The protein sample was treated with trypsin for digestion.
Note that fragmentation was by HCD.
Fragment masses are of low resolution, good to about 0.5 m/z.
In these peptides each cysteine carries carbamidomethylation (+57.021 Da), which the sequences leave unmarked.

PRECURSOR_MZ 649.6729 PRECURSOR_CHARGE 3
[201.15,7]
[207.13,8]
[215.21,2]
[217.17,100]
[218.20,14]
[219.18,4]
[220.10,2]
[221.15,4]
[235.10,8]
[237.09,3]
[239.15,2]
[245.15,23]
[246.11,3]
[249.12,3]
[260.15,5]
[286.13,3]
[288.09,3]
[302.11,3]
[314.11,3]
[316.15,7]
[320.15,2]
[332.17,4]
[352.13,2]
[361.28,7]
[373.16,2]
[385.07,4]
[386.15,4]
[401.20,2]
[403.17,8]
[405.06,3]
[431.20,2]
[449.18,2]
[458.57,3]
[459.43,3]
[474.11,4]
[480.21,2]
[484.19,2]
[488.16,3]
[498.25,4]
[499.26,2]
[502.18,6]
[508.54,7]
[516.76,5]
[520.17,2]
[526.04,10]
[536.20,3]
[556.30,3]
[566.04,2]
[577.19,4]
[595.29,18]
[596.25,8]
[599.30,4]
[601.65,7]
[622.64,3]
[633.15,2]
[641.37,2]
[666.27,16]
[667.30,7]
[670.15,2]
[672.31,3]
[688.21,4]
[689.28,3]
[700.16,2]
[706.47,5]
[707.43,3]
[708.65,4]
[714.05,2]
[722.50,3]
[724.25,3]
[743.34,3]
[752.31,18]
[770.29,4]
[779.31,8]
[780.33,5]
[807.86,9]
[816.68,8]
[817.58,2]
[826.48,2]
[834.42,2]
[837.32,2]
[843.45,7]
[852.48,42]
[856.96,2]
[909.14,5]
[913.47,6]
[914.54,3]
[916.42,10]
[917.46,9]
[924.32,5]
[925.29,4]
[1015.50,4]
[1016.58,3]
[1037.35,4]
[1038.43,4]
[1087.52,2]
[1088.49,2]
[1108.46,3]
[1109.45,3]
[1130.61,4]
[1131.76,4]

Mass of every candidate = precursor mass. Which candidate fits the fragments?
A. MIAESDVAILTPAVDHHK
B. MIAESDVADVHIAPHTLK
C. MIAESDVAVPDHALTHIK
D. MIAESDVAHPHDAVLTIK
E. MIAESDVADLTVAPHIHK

MIAESDVADVHIAPHTLK, option B. Matched fragment ions of the b and y series: 11 for A, 20 for B, 14 for C, 15 for D and 13 for E.

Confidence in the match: 99%
Fragment assignments: 217.17 = a_2 | 245.15 = b_2 | 260.15 = y_2 | 316.15 = b_3 | 361.28 = y_3 | 498.25 = y_4 | 595.29 = y_5 | 596.25 = y_5 13C | 666.27 = y_6 | 667.30 = y_6 13C | 752.31 = y_14++ | 779.31 = y_7 | 780.33 = y_7 13C | 807.86 = y_15-NH3++ or y_15-H2O++ | 916.42 = y_8 | 1015.50 = y_9 | 1130.61 = y_10